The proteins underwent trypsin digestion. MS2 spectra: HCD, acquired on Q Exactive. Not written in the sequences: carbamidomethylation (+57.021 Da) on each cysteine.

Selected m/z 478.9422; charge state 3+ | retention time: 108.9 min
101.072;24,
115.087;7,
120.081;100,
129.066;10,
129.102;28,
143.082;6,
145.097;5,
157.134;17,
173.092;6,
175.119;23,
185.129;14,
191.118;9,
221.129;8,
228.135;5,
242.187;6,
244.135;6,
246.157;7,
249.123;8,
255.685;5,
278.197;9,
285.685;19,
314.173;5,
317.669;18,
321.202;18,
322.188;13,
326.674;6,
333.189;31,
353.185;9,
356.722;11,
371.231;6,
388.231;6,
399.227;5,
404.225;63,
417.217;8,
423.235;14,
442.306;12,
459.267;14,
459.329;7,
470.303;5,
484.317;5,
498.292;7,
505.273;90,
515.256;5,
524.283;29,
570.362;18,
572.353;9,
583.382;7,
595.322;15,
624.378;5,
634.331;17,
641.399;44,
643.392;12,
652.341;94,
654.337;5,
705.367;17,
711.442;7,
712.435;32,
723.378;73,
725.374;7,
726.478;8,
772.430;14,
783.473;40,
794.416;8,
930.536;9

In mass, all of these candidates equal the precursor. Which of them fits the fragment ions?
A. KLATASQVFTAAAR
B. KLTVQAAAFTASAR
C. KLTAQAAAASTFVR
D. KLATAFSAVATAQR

The answer is B, KLTVQAAAFTASAR.

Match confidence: 99%
Peak annotations:
  120.081 immonium F
  652.341 y_6
  505.273 y_5
  723.378 y_7
  404.225 y_4
  641.399 b_6
  783.473 b_8
  712.435 b_7
  333.189 y_3
  101.072 immonium Q
  175.119 y_1
  285.685 b_5^2
  570.362 b_5
  321.202 b_6^2
  317.669 y_6-H2O^2
  634.331 y_6-H2O
  705.367 y_7-H2O
  442.306 b_4
  356.722 b_7^2
  353.185 y_7-H2O^2
  930.536 b_9
  794.416 y_8
  221.129 int. FT-CO
  249.123 int. FT
  115.087 int. AA-CO
  246.157 y_2
  244.135 y_5-H2O^2
  143.082 int. AA
  326.674 y_6^2
  173.092 int. TA
  242.187 b_2
  228.135 int. VQ
  145.097 int. TA-CO
  624.378 b_6-NH3